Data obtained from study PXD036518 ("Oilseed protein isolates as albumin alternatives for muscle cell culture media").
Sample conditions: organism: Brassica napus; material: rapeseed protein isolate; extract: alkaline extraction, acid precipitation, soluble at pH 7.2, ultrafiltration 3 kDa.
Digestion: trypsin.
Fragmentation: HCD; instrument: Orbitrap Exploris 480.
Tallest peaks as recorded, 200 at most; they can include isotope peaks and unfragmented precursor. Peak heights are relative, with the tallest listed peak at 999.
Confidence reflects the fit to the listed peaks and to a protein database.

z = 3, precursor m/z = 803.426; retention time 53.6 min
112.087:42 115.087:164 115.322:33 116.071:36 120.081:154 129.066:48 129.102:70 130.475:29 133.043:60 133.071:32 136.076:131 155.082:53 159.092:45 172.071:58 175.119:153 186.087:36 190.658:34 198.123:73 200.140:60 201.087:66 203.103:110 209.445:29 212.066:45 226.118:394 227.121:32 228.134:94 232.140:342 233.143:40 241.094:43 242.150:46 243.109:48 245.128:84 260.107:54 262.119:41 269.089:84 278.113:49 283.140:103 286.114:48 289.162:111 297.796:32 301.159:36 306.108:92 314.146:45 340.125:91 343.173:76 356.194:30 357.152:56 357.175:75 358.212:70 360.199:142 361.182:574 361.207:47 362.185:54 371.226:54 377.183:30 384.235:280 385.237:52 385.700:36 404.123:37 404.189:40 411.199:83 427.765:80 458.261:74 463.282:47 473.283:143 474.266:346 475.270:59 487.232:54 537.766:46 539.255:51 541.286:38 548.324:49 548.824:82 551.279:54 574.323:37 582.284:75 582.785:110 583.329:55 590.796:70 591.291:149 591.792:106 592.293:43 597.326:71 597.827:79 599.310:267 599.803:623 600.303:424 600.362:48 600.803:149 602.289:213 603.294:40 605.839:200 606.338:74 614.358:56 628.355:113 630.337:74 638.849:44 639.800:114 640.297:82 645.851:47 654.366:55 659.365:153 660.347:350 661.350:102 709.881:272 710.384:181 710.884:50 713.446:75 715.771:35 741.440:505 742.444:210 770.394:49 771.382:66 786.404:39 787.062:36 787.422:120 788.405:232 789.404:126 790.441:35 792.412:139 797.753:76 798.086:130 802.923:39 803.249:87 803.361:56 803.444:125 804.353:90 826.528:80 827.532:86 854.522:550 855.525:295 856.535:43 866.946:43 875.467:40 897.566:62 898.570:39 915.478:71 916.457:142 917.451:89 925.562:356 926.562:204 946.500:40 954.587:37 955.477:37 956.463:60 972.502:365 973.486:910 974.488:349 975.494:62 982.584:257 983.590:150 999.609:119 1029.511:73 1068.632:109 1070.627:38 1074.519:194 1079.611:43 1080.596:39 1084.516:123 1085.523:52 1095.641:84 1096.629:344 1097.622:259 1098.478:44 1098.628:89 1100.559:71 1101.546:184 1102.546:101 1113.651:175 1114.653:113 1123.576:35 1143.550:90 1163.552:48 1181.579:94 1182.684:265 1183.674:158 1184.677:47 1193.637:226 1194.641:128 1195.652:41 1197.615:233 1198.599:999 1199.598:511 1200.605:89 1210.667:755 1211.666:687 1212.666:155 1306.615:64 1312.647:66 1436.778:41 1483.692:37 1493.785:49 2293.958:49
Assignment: NLRPFLLAGNNPQGQQWLQ(+0.98)GR, 55% or NLRPFLLAGNNPQGQQ(+0.98)WLQGR, 30%
Positional isomers that this scan does not fully resolve.
Fragment annotation for the first candidate:
112.087 → R-NH3 immonium
120.081 → F immonium
129.066 → AG internal
159.092 → W immonium
172.071 → GN internal
175.119 → y_1
186.087 → QG internal
198.123 → PQ-CO internal
200.140 → a_2
226.118 → PQ internal
227.121 → PQ internal M+1
228.134 → b_2
232.140 → y_2
233.143 → y_2 M+1
242.150 → LAG internal
243.109 → AGN internal
245.128 → PF internal
283.140 → PQG internal
286.114 → GNN internal
314.146 → QGQ internal
343.173 → y_3-H2O
356.194 → LAGN internal
357.152 → AGNN internal
358.212 → PFL internal
361.182 → y_3
362.185 → y_3 M+1
371.226 → b_6^2
384.235 → b_3
385.237 → b_3 M+1
411.199 → PQGQ internal
427.765 → b_7^2
463.282 → b_8^2
474.266 → y_4
475.270 → y_4 M+1
539.255 → PQGQQ internal
551.279 → y_9^2
591.291 → y_10-NH3^2
591.792 → y_10-NH3^2 M+1
592.293 → y_10-NH3^2 M+2
597.326 → b_11-NH3^2
597.827 → b_11-NH3^2 M+1
599.803 → y_10^2
600.303 → y_10^2 M+1
600.362 → a_5
600.803 → y_10^2 M+2
605.839 → b_11^2
606.338 → b_11^2 M+1
628.355 → b_5
645.851 → b_12-NH3^2
654.366 → b_12^2
660.347 → y_5
661.350 → y_5 M+1
709.881 → b_13-NH3^2
710.384 → b_13-NH3^2 M+1
710.884 → b_13-NH3^2 M+2
713.446 → a_6
741.440 → b_6
742.444 → b_6 M+1
771.382 → y_6-NH3
788.405 → y_6
789.404 → y_6 M+1
797.753 → p-NH3^3
798.086 → p-NH3^3 M+1
826.528 → a_7
854.522 → b_7
855.525 → b_7 M+1
856.535 → b_7 M+2
897.566 → a_8
898.570 → a_8 M+1
916.457 → y_7
925.562 → b_8
926.562 → b_8 M+1
954.587 → a_9
956.463 → y_8-NH3
973.486 → y_8
974.488 → y_8 M+1
975.494 → y_8 M+2
982.584 → b_9
983.590 → b_9 M+1
1068.632 → a_10
1079.611 → b_10-NH3
1084.516 → y_9-NH3
1085.523 → y_9-NH3 M+1
1096.629 → b_10
1101.546 → y_9
1102.546 → y_9 M+1
1181.579 → y_10-NH3
1193.637 → b_11-NH3
1194.641 → b_11-NH3 M+1
1195.652 → b_11-NH3 M+2
1198.599 → y_10
1199.598 → y_10 M+1
1200.605 → y_10 M+2
1210.667 → b_11
1211.666 → b_11 M+1
1212.666 → b_11 M+2
1312.647 → y_11
1483.692 → y_13